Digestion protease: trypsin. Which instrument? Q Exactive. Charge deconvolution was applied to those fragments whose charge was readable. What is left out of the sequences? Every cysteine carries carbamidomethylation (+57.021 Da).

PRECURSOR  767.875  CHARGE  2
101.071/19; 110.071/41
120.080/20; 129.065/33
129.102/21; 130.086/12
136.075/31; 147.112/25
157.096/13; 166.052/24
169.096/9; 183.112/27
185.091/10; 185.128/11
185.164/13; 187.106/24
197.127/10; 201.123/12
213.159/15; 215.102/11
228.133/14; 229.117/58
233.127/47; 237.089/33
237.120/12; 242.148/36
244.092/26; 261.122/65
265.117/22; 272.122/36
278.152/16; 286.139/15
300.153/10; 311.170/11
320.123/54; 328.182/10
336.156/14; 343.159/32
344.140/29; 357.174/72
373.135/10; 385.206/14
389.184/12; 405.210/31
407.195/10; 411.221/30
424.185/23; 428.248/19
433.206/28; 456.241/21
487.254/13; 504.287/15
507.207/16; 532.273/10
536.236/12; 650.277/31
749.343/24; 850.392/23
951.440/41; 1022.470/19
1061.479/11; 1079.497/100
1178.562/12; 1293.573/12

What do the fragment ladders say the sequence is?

With m/z 767.875 and charge 2+, the precursor has a neutral mass of 1533.735 Da.

y series, reading in from the C-terminus, initial value water plus a proton (19.018):
y1 147.112: +128.094 = K
y2 278.152: +131.040 = M
y3 407.195: +129.043 = E
y4 536.236: +129.041 = E
y5 650.277: +114.041 = N
y6 749.343: +99.066 = V
y7 850.392: +101.049 = T
y8 951.440: +101.048 = T
y9 1022.470: +71.030 = A
y10 1079.497: +57.027 = G
y11 1178.562: +99.065 = V
Between the last y ion and the whole peptide (MH+): 356.18 = a gap that this step does not resolve

b fragments, read from the N-terminus, starting with one proton (1.007):
b(n) 129.065: +128.058 = a gap that may be Q, or A + G (this step gives no order)
b(n) 242.148: +113.083 = L/I
b(n) 357.174: +115.026 = D
b(n) 456.241: +99.067 = V

Together the steps give {128.058}LDVGATTVNEEMK, with each open stretch written as its mass. Leu and Ile weigh the same, so both are written L.

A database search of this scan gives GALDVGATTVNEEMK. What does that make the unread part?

GA accounts for the 128.058 gap (calc. 128.059).
The peptide's calculated mass is 1533.734 Da.

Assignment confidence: 99%
Fragment matches: 101.071 (a2), 129.065 (b2), 129.102 (y1-H2O), 130.086 (y1-NH3), 147.112 (y1), 228.133 (internal-VGA), 242.148 (b3), 261.122 (y2-NH3), 272.122 (internal-DVG), 278.152 (y2), 300.153 (internal-ALD), 328.182 (internal-LDV), 343.159 (internal-VNE), 357.174 (b4), 373.135 (internal-NEE), 385.206 (internal-LDVG), 389.184 (y3-H2O), 407.195 (y3), 428.248 (a5), 456.241 (b5), 536.236 (y4), 650.277 (y5), 749.343 (y6), 850.392 (y7), 951.440 (y8), 1022.470 (y9), 1061.479 (y10-H2O), 1079.497 (y10), 1178.562 (y11)